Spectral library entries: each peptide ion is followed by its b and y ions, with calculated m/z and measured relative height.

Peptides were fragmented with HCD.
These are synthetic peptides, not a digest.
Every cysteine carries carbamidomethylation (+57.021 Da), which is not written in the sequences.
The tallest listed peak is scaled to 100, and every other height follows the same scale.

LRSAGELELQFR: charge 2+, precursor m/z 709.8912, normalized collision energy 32
picco 175.12 int. 50 y1, picco 270.19 int. 17 b2, picco 563.33 int. 50 y4, picco 614.33 int. 33 b6, picco 692.37 int. 50 y5
picco 805.46 int. 50 y6, picco 856.45 int. 100 b8, picco 969.54 int. 33 b9, picco 991.52 int. 50 y8, picco 1062.56 int. 33 y9
picco 1097.59 int. 33 b10, picco 1149.59 int. 83 y10

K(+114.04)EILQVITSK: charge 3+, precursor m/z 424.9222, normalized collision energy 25
picco 147.11 int. 7 y1, picco 224.64 int. 9 y4++, picco 234.14 int. 20 y2, picco 243.14 int. 2 b3++, picco 274.18 int. 6 y5++
picco 299.68 int. 6 b4++, picco 335.19 int. 61 y3, picco 338.21 int. 4 y6++, picco 363.71 int. 12 b5++, picco 372.19 int. 31 b2
picco 394.75 int. 5 y7++, picco 413.25 int. 2 b6++, picco 448.28 int. 85 y4, picco 485.27 int. 100 b3, picco 520.31 int. 1 b8++
picco 547.34 int. 89 y5, picco 598.36 int. 58 b4, picco 675.40 int. 46 y6, picco 726.41 int. 46 b5, picco 788.49 int. 10 y7
picco 825.48 int. 18 b6

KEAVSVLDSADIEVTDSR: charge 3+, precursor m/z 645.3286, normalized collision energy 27
picco 175.12 int. 10 y1, picco 258.14 int. 3 b2, picco 262.15 int. 33 y2, picco 377.18 int. 22 y3, picco 410.21 int. 3 y7++
picco 428.25 int. 16 b4, picco 465.25 int. 11 b9++, picco 478.23 int. 59 y4, picco 515.28 int. 9 b5, picco 558.28 int. 19 b11++
picco 577.29 int. 72 y5, picco 614.35 int. 32 b6, picco 679.35 int. 11 b13++, picco 706.34 int. 100 y6, picco 727.43 int. 21 b7
picco 819.42 int. 28 y7, picco 838.92 int. 16 y16++, picco 842.46 int. 20 b8, picco 929.49 int. 10 b9, picco 934.45 int. 42 y8
picco 1000.53 int. 10 b10, picco 1005.48 int. 6 y9, picco 1115.56 int. 59 b11, picco 1207.54 int. 6 y11, picco 1228.64 int. 5 b12

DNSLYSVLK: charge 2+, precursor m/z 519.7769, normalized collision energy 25
picco 147.11 int. 12 y1, picco 230.08 int. 47 b2, picco 260.20 int. 12 y2, picco 317.11 int. 18 b3, picco 359.27 int. 4 y3
picco 405.24 int. 2 y7++, picco 430.19 int. 3 b4, picco 446.30 int. 26 y4, picco 462.26 int. 2 y8++, picco 593.26 int. 1 b5
picco 609.36 int. 100 y5, picco 722.44 int. 32 y6, picco 809.48 int. 67 y7

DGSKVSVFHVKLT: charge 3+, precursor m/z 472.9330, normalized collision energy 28
picco 120.07 int. 100 y1, picco 173.06 int. 14 b2, picco 233.15 int. 14 y2, picco 299.19 int. 64 y5++, picco 361.24 int. 29 y3
picco 372.72 int. 43 y6++, picco 460.31 int. 57 y4, picco 465.77 int. 21 y8++, picco 479.24 int. 64 b9++, picco 487.25 int. 21 b5
picco 515.31 int. 36 y9++, picco 528.78 int. 29 b10++, picco 574.28 int. 29 b6, picco 579.36 int. 29 y10++, picco 592.82 int. 64 b11++
picco 597.37 int. 64 y5, picco 622.87 int. 14 y11++, picco 649.37 int. 79 b12++, picco 651.38 int. 14 y12++, picco 673.35 int. 57 b7
picco 744.44 int. 14 y6, picco 820.42 int. 29 b8, picco 1056.55 int. 7 b10

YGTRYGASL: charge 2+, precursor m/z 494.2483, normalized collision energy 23
picco 132.10 int. 49 y1, picco 219.13 int. 85 y2, picco 221.09 int. 18 b2, picco 290.17 int. 4 y3, picco 322.14 int. 2 b3
picco 347.19 int. 1 y4, picco 385.19 int. 7 b7++, picco 412.72 int. 2 y8++, picco 428.70 int. 33 b8++, picco 478.24 int. 14 b4
picco 510.26 int. 6 y5, picco 641.30 int. 8 b5, picco 666.36 int. 7 y6, picco 698.33 int. 11 b6, picco 767.40 int. 29 y7
picco 769.36 int. 100 b7, picco 824.43 int. 47 y8, picco 856.39 int. 75 b8

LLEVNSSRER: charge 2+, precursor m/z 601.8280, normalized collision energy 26
picco 175.12 int. 81 y1, picco 227.18 int. 49 b2, picco 304.16 int. 15 y2, picco 356.22 int. 17 b3, picco 424.22 int. 100 y7++
picco 488.74 int. 14 y8++, picco 545.29 int. 17 y9++, picco 748.37 int. 14 y6, picco 847.44 int. 11 y7, picco 1028.54 int. 67 b9

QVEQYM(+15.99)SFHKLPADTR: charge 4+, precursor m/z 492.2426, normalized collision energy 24
picco 228.13 int. 11 b2, picco 276.17 int. 63 y2, picco 280.15 int. 54 y5++, picco 336.69 int. 6 y6++, picco 357.18 int. 9 b3
picco 391.19 int. 11 y3, picco 400.73 int. 6 y7++, picco 440.22 int. 26 y11+++, picco 462.23 int. 17 y4, picco 469.26 int. 17 y8++
picco 485.24 int. 3 b4, picco 494.58 int. 100 y12+++, picco 537.26 int. 40 y13+++, picco 542.80 int. 6 y9++, picco 559.28 int. 80 y5
picco 580.28 int. 49 y14+++, picco 586.31 int. 46 y10++, picco 613.30 int. 9 y15+++, picco 648.30 int. 6 b5, picco 659.83 int. 26 y11++
picco 672.37 int. 9 y6, picco 704.34 int. 3 b11++, picco 741.36 int. 20 y12++, picco 800.46 int. 6 y7, picco 805.39 int. 6 y13++

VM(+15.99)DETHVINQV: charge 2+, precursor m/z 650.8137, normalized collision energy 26
picco 118.09 int. 5 y1, picco 246.14 int. 30 y2, picco 247.11 int. 42 b2, picco 360.19 int. 35 y3, picco 362.14 int. 10 b3
picco 365.15 int. 8 b6++, picco 414.68 int. 9 b7++, picco 471.22 int. 8 b8++, picco 473.27 int. 9 y4, picco 491.18 int. 5 b4
picco 528.24 int. 41 b9++, picco 592.27 int. 75 b10++, picco 601.28 int. 9 y10++, picco 709.40 int. 5 y6, picco 729.29 int. 29 b6
picco 810.45 int. 5 y7, picco 828.36 int. 49 b7, picco 939.49 int. 4 y8, picco 941.44 int. 100 b8, picco 1054.52 int. 51 y9
picco 1055.48 int. 90 b9, picco 1183.54 int. 12 b10, picco 1201.55 int. 8 y10

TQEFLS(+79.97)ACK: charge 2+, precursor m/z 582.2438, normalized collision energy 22
picco 147.11 int. 6 y1, picco 230.11 int. 100 b2, picco 307.14 int. 5 y2, picco 359.16 int. 30 b3, picco 378.18 int. 5 y3
picco 506.22 int. 11 b4, picco 531.72 int. 9 y8++, picco 545.18 int. 22 y4, picco 619.31 int. 6 b5, picco 658.26 int. 12 y5
picco 805.33 int. 33 y6, picco 934.37 int. 74 y7

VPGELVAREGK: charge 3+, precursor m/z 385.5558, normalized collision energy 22
picco 197.13 int. 3 b2, picco 204.13 int. 3 y2, picco 386.74 int. 3 y7++, picco 451.26 int. 1 y8++, picco 479.77 int. 27 y9++
picco 528.30 int. 100 y10++, picco 560.32 int. 5 y5, picco 659.38 int. 4 y6, picco 772.47 int. 3 y7, picco 958.53 int. 1 y9